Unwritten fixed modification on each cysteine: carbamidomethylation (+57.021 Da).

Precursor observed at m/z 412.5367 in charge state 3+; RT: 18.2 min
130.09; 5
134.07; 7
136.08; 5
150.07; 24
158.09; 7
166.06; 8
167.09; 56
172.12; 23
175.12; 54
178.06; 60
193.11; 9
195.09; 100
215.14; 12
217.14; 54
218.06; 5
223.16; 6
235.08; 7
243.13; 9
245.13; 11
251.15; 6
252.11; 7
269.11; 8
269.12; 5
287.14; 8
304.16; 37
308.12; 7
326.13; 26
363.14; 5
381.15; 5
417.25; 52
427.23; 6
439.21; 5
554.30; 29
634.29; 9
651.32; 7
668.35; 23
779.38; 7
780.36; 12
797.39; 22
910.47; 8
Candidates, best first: {"GHMLENHIER": "confident"}
Modifications: none | Formula: C51H82N18O16S | Monoisotopic mass: 1234.5877 Da | Precursor error: +0.5 ppm | Explained intensity: 77% | Bond coverage: 8 of 9 | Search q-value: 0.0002 | Protein's organism: Equus caballus
Labelled peaks: 158.09 = y1-NH3+; 167.09 = a2+; 175.12 = y1+; 195.09 = b2+; 215.14 = int(LE-CO); 217.14 = int(ML-CO); 223.16 = int(HI-CO); 243.13 = int(LE); 245.13 = int(ML); 251.15 = int(HI); 252.11 = int(NH); 269.11 = int(HM); 287.14 = y2-NH3+; 304.16 = y2+; 308.12 = b3-H2O+; 326.13 = b3+; 363.14 = int(ENH-H2O); 381.15 = int(ENH); 417.25 = y3+; 439.21 = b4+; 554.30 = y4+; 651.32 = y5-NH3+; 668.35 = y5+; 779.38 = y6-H2O+; 780.36 = y6-NH3+; 797.39 = y6+; 910.47 = y7+

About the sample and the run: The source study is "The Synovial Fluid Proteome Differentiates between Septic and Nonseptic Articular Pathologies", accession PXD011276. The sample was prepared from Equus caballus. Conditions of this sample: material: synovial fluid; health: osteoarthritis; extract: ProteoMiner low-abundance protein enrichment, on-bead tryptic digest. The enzyme used for digestion was trypsin. The instrument in this experiment was Q Exactive.